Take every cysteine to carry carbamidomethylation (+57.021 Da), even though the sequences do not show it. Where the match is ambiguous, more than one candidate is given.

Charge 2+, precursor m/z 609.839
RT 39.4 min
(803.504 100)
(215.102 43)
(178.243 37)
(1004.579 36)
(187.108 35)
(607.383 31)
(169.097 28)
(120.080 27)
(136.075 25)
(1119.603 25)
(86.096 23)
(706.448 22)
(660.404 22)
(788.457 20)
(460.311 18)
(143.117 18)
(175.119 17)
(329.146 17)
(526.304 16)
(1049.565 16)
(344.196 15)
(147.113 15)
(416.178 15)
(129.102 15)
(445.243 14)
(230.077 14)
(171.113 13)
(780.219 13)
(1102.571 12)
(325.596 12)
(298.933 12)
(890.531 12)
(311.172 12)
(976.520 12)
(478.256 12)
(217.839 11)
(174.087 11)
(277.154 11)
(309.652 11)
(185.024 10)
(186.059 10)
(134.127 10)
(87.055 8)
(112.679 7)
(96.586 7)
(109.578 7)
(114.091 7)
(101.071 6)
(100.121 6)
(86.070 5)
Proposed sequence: VDNSPVFTVIK (0.99)
Chemical formula: C56H91N13O17; Monoisotopic mass: 1217.6656 Da; Bonds covered: 8 of 10; Neutral mass: 1217.663 Da; Residues the ladder does not order: T8-I10
Annotation: 86.096 = imm. L/I, 87.055 = imm. N, 120.080 = imm. F, 129.102 = y1-18, 147.113 = y1, 187.108 = a2, 215.102 = b2, 230.077 = internal-DN, 329.146 = b3, 344.196 = internal-PVF, 416.178 = b4, 445.243 = internal-PVFT, 460.311 = y4, 607.383 = y5, 706.448 = y6, 803.504 = y7, 890.531 = y8, 1004.579 = y9, 1102.571 = y10-17, 1119.603 = y10

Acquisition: The sample under study is from Prevotella intermedia ATCC 25611 = DSM 20706. The proteins were cleaved with trypsin. The instrument was Orbitrap Fusion Lumos.